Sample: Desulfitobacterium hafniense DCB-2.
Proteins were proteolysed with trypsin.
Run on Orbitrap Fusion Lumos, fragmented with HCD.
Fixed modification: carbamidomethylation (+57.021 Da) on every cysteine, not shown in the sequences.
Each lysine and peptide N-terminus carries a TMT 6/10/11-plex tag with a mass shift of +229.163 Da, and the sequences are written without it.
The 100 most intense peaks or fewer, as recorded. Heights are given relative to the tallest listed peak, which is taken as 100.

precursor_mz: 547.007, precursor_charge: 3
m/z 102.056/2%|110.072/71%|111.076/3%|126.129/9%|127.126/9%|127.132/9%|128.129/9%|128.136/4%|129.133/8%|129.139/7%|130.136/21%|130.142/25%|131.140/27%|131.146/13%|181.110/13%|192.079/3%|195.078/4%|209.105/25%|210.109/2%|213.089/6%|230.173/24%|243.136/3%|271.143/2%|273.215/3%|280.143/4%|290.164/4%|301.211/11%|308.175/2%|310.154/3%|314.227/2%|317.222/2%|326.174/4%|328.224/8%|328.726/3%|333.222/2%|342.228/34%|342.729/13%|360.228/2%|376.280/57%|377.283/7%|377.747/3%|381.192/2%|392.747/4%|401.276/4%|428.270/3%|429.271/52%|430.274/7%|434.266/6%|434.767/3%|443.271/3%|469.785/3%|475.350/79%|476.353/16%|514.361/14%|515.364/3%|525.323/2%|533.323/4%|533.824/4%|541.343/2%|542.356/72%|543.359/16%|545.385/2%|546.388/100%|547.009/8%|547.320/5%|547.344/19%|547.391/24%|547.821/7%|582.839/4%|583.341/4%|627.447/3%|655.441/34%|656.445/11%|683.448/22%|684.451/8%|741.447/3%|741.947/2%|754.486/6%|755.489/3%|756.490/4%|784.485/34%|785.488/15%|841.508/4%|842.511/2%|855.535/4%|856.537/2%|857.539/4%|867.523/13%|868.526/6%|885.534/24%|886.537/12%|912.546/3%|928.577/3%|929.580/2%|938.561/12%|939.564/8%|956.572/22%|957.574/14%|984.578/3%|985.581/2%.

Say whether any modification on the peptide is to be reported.
Modifications to report: none.

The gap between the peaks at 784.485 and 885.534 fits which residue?
The spacing of 101.049 matches threonine (T), whose residue mass is 101.048.

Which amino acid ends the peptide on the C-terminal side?
Residue: lysine (K).

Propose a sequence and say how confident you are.
AQIIETAHAVK (0.99)

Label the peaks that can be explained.
475.35: y2
542.36: b3
110.07: imm H
376.28: y1
429.27: b2
784.49: b5
342.23: y4++
655.44: b4
131.14: reporter ion
209.11: internal AH
130.14: reporter ion
230.17: tag ion
885.53: b6
956.57: b7
683.45: y4
130.14: reporter ion
543.36: b3 13C
476.35: y2 13C
785.49: b5 13C
957.57: b7 13C
514.36: a3
181.11: internal AH-CO
867.52: b6-H2O
342.73: y4++ 13C
131.15: reporter ion
938.56: b7-H2O
886.54: b6 13C
656.45: b4 13C
301.21: b1
128.13: reporter ion
127.13: reporter ion
127.13: reporter ion
126.13: reporter ion
684.45: y4 13C
547.01: p+++
129.13: reporter ion
939.56: b7-H2O 13C
430.27: b2 13C
377.28: y1 13C
129.14: reporter ion
868.53: b6-H2O 13C
754.49: y5
583.34: b9++ 13C
756.49: a5
401.28: a2
128.14: reporter ion
855.54: y6
582.84: b9++
857.54: a6
280.14: internal AHA
273.22: a1
310.15: internal TAH
428.27: y6++
928.58: a7
627.45: a4
111.08: imm H 13C
984.58: y7
243.14: internal IE
755.49: y5 13C
515.36: a3 13C
377.75: y5++
308.18: internal HAV
210.11: internal AH 13C
102.06: imm E
985.58: y7 13C
856.54: y6 13C
929.58: a7 13C
381.19: internal TAHA

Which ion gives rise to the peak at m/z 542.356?
m/z 542.356 is assigned as b3, that is, the first 3 residues (AQI), charge 1+.

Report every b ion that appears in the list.
b1, b2, b3, b4, b5, b6, b7 and b9.

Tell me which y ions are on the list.
y1, y2, y4, y5, y6 and y7.